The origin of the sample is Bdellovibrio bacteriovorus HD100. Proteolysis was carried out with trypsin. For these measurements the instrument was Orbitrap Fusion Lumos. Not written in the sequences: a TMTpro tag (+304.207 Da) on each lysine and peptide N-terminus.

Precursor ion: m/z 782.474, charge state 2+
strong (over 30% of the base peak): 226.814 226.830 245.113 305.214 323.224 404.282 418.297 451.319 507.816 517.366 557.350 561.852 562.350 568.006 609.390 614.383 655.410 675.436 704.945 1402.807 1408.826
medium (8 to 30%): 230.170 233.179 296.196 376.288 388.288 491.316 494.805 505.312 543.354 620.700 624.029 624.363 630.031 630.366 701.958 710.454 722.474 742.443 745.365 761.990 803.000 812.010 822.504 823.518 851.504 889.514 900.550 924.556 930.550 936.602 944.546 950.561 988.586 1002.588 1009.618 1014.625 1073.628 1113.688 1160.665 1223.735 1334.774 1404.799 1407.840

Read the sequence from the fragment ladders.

Charge 2+ and m/z 782.474 put the neutral mass of the precursor at 1562.933 Da.

y fragments, read from the C-terminus, starting with one water and one proton (19.018):
y1 451.319: +432.301 = K(+304.21)
y2 614.383: +163.064 = Y
y3 742.443: +128.060 = Q
y4 889.514: +147.071 = F
y5 1002.588: +113.074 = L/I
y6 1073.628: +71.040 = A
y7 1160.665: +87.037 = S
The last y ion falls 403.28 short of MH+, which corresponds to V with the terminal +304.21

The b ions, taken from the N-terminus, build up from a proton (1.007):
b1 404.282: +403.275 = V with the terminal +304.21
b2 491.316: +87.034 = S
b3 562.350: +71.034 = A
b4 675.436: +113.086 = L/I
b5 822.504: +147.068 = F
b6 950.561: +128.057 = Q
MH+ minus water minus the last b ion: 595.37 = perhaps K(+304.21) + Y (order unknown)

Answer: the peptide is VSALFQYK, with calculated mass 1562.932 Da. The mass differences alone cannot distinguish L from I.

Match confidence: firm, 99%
Fragment matches: 305.214 (whole tag) | 376.288 (a1) | 404.282 (b1) | 451.319 (y1) | 491.316 (b2) | 562.350 (b3) | 614.383 (y2) | 675.436 (b4) | 742.443 (y3) | 822.504 (b5) | 889.514 (y4) | 950.561 (b6) | 1002.588 (y5) | 1073.628 (y6) | 1160.665 (y7)
Further peaks fit a co-eluting peptide: KYNVPVVLTLGTK/3 at m/z 782.16, with 609.390 (y3) | 722.474 (y4) | 823.518 (y5) | 936.602 (y6) | 1014.625 (b3) | 1113.688 (b4)